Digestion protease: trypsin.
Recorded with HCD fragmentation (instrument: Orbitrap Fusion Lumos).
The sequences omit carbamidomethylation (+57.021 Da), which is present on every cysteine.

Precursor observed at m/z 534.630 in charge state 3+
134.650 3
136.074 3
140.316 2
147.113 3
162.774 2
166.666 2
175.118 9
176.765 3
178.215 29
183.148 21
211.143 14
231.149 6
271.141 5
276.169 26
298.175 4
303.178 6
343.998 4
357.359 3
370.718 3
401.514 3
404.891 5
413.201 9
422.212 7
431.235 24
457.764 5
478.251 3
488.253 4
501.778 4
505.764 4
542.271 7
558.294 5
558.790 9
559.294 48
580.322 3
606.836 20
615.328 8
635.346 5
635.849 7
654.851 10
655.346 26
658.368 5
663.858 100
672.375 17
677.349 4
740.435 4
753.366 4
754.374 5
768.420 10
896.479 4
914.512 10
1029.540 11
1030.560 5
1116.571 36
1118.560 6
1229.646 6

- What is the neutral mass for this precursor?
  Taking the proton mass 1.00728 off the m/z and then multiplying by 3 gives 1600.868 Da.

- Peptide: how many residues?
  It has 12 residues.

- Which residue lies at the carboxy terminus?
  Arginine (R)

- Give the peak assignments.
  {"y1 +R": 175.118, "y2 +Q": 303.178, "y3 +Q": 431.235, "y4 +Q": 559.294, "y5 +I": 672.375, "y6 +K[GG]": 914.512, "y6 2+": 457.764, "y7 +D": 1029.540, "y8 +S": 1116.571, "y8 2+": 558.790, "y9 +L": 1229.646, "y9 2+": 615.328, "y10 2+ +P": 663.858, "b2 +FK": 276.169, "y4-NH3": 542.271, "y5-NH3": 655.346, "y10-H2O 2+": 654.851, "PL-CO internal": 183.148, "PL internal": 211.143, "PLS internal": 298.175, "PLSD internal": 413.201, "PLSDK[GG]I internal": 768.420}

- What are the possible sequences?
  {"FKPLSDK[GG]IQQQR": "very strong"}

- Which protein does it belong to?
  Replication factor C subunit 4 (RFC4, P35249), residues 199 to 210.

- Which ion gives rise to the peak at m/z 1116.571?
  Identity of m/z 1116.571: y8 - the last 8 residues (SDKIQQQR), charge 1+.